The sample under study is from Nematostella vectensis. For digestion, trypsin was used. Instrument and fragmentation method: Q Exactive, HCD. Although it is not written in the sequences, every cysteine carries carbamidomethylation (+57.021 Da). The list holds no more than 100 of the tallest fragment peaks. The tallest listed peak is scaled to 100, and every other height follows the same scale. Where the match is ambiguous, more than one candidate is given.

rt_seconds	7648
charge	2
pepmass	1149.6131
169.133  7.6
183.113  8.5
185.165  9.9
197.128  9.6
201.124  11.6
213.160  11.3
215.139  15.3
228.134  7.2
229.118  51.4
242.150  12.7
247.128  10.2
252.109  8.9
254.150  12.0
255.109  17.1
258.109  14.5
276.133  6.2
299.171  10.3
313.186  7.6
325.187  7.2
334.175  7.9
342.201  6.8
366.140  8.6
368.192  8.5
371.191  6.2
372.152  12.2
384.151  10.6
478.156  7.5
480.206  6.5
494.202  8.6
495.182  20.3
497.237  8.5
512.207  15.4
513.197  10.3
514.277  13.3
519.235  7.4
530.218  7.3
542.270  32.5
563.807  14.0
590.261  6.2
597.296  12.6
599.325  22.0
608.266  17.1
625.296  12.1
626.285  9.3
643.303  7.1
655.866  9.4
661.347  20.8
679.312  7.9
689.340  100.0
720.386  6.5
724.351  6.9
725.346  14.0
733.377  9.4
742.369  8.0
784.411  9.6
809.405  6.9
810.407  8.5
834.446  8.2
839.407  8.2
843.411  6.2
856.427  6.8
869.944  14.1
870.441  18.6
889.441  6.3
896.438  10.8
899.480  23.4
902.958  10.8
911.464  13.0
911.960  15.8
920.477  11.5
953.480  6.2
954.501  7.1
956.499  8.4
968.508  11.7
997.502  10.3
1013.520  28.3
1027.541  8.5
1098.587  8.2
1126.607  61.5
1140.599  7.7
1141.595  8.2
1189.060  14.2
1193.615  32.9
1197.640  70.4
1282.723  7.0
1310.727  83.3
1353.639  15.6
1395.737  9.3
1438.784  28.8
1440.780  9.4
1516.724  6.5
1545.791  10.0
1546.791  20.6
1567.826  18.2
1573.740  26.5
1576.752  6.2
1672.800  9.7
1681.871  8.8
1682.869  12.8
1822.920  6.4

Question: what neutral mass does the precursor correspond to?
By the relation M = (m/z − 1.00728) × 2, M is 2297.212 Da.

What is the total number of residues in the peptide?
21 residues long.

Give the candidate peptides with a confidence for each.
AVYAHFPINIAIQENGTLVEV (confidence 0.99)

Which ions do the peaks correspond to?
185.17 → int. LV-CO
197.13 → int. TL-H2O
213.16 → int. LV
215.14 → int. TL
228.13 → int. IN
229.12 → y2-H2O
242.15 → int. IQ
247.13 → y2
258.11 → int. QE
299.17 → int. NIA
313.19 → int. AIQ
325.19 → int. PIN
334.18 → b3
342.20 → int. LVE
371.19 → int. IQE
372.15 → int. QEN
514.28 → a5
519.24 → int. YAHF
542.27 → b5
563.81 → b10^2+
599.33 → b11^2+
655.87 → b12^2+
661.35 → a6
689.34 → b6
784.41 → b14^2+
843.41 → y8-NH3
869.94 → b16^2+
870.44 → b16^2+ iso1
899.48 → b8
911.46 → b17-H2O^2+
911.96 → b17-NH3^2+
920.48 → b17^2+
968.51 → b18-NH3^2+
1013.52 → b9
1126.61 → b10
1140.60 → prec-H2O^2+
1197.64 → b11
1282.72 → a12
1310.73 → b12
1438.78 → b13
1567.83 → b14
1681.87 → b15
1682.87 → b15 iso1
1822.92 → b17-NH3

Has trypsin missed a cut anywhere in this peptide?
It has none.

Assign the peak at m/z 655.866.
m/z 655.866 is due to b12^2+, that is, the first 12 residues (AVYAHFPINIAI), charge 2+.

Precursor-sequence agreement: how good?
Taking 1149.6101 as the calculated m/z, the error equals +2.6 ppm.